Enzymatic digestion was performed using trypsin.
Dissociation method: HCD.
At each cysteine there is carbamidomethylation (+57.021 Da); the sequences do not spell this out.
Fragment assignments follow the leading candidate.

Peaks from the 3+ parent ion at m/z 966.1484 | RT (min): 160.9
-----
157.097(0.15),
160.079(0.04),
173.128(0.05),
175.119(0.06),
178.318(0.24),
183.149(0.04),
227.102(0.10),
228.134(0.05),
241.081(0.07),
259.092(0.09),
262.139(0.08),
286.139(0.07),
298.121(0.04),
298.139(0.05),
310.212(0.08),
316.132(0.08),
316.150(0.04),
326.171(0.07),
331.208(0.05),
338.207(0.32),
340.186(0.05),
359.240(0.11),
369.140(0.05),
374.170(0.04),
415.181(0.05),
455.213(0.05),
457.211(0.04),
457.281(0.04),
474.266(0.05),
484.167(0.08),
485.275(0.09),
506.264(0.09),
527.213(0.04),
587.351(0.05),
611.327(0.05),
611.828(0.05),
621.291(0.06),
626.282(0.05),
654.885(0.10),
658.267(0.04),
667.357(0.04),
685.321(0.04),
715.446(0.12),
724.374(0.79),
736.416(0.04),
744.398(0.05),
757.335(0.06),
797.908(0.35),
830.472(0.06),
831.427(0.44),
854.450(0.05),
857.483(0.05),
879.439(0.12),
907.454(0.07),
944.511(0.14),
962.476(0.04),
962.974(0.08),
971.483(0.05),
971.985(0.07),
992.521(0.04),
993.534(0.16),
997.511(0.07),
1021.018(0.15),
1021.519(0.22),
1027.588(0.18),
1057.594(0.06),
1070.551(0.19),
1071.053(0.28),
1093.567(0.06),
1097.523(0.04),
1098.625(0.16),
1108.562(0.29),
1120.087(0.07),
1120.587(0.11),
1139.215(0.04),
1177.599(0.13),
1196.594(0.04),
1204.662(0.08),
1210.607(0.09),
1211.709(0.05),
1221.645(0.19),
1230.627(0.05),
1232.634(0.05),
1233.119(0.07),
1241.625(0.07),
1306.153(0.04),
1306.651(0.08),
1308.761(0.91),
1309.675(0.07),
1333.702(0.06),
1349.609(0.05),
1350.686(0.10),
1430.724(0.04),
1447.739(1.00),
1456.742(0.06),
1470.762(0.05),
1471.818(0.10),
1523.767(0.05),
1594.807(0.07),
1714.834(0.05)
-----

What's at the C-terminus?
K, that is, lysine.

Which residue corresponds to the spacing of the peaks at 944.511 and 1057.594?
The gap amounts to 113.083; the matching residue is leucine or isoleucine (L/I) at residue mass 113.084.

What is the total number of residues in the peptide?
It has 25 residues.

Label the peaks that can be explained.
y2 +DK = 262.14; y4 +MI = 506.26; y5 +D = 621.29; y7 +PI = 831.43; y8 +L = 944.51; y9 +L = 1057.59; y10 +F = 1204.66; y11 +E = 1333.70; y11^2 = 667.36; y12 +H = 1470.76; y14 +ED = 1714.83; y15^2 +V = 907.45; y16^2 +Q = 971.48; y17^2 +V = 1021.02; y18^2 +V = 1070.55; y19^2 +V = 1120.09; y20^2 +D = 1177.60; y21^2 +Q = 1241.63; y22^2 +E = 1306.15; b2 +GV = 157.10; b3 +E = 286.14; b4 +E = 415.18; b6 +QD = 658.27; b7 +V = 757.34; y16-H2O^2 = 962.48; y16-NH3^2 = 962.97; y21-H2O^2 = 1232.63; y21-NH3^2 = 1233.12; PID internal = 326.17; PIDM internal = 457.21; PIDMID internal = 685.32; y16^2 M+1 = 971.99; y17^2 M+1 = 1021.52; y18^2 M+1 = 1071.05; y19^2 M+1 = 1120.59; y22^2 M+1 = 1306.65

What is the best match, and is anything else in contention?
GVEEQDVVVQVEDHEFLLPIDMIDK
Estimated confidence: 99%

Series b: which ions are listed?
b2, b3, b4, b6 and b7.

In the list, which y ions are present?
y2, y4, y5, y7, y8, y9, y10, y11, y12, y14, y15, y16, y17, y18, y19, y20, y21 and y22.